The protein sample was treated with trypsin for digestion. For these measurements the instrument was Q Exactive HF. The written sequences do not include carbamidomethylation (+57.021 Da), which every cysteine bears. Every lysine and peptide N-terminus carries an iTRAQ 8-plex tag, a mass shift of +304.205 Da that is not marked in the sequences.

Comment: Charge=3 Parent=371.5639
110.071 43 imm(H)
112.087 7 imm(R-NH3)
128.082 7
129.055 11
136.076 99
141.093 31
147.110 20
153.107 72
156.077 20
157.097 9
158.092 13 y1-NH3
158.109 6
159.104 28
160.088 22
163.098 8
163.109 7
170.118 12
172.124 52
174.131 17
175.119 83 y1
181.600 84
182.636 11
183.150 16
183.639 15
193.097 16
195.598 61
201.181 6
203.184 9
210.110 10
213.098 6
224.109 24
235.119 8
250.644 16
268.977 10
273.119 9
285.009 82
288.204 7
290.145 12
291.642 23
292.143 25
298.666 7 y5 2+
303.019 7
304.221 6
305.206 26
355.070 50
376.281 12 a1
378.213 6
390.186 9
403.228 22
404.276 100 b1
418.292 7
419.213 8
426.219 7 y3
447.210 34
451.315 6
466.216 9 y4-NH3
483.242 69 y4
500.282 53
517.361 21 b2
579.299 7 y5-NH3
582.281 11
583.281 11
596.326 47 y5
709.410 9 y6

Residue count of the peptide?
Its length is 7 residues.

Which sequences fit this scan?
VILGNHR - 98%